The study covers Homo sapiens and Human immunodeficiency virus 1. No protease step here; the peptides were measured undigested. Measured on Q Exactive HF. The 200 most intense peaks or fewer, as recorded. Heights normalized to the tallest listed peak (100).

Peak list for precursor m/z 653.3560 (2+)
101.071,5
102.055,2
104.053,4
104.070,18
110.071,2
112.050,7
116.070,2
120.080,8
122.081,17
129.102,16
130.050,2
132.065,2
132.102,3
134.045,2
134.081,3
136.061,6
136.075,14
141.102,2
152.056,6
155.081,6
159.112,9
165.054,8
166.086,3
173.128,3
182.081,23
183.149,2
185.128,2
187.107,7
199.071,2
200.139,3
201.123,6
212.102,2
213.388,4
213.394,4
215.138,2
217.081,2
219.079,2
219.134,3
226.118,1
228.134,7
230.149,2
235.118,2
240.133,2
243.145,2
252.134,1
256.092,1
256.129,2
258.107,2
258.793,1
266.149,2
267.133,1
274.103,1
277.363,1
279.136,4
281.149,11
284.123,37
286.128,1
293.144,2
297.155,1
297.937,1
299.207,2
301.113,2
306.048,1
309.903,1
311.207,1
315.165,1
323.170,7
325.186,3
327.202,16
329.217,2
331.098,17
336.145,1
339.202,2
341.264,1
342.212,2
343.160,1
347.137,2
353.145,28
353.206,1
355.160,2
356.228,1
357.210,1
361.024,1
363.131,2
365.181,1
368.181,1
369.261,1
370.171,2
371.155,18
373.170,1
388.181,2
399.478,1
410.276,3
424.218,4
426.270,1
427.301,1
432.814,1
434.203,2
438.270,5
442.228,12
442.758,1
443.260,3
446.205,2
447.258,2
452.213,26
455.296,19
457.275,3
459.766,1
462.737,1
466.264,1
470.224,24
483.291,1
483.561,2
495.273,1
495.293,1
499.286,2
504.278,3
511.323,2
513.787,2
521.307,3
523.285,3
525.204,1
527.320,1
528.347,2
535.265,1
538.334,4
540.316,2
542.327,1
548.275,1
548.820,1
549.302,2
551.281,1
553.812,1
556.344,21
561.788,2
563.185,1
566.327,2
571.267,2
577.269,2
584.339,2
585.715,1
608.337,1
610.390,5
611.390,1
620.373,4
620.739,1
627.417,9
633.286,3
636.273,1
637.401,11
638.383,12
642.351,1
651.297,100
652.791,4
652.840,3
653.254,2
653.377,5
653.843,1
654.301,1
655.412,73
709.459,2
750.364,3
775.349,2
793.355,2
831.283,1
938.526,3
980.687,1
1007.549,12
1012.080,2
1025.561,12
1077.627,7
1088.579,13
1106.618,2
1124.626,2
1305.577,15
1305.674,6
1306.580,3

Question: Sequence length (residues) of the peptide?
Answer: 12 amino acid residues.

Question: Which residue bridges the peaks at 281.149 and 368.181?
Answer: The interval measures 87.032 and matches serine (S), residue mass 87.032.

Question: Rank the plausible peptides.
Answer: VTKNLVPGESVY, probability 99%

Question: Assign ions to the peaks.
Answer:
- imm(E), 102.055
- imm(Y), 136.075
- PG internal, 155.081
- SV-CO internal, 159.112
- a2, 173.128
- y1, 182.081
- SV internal, 187.107
- ES-H2O internal, 199.071
- NL-CO internal, 200.139
- b2, 201.123
- ES internal, 217.081
- NL internal, 228.134
- TK internal, 230.149
- KN internal, 243.145
- GES-H2O internal, 256.092
- GES internal, 274.103
- y2, 281.149
- PGE internal, 284.123
- b3-H2O, 311.207
- NLV internal, 327.202
- b3, 329.217
- KNL internal, 356.228
- y3, 368.181
- PGES internal, 371.155
- GESV internal, 373.170
- b4, 443.260
- KNLV internal, 455.296
- TKNL internal, 457.275
- PGESV internal, 470.224
- b10-H2O^2, 504.278
- a5, 528.347
- b5-H2O, 538.334
- b11-H2O^2, 553.812
- b5, 556.344
- a6, 627.417
- y6-H2O, 633.286
- b6-H2O, 637.401
- b6-NH3, 638.383
- y6, 651.297
- b6, 655.412
- y7, 750.364
- b9, 938.526
- b10-H2O, 1007.549
- b10, 1025.561
- b11-H2O, 1106.618
- b11, 1124.626

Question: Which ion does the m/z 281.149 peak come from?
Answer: m/z 281.149 = y2; the last 2 residues (VY), charge 1+.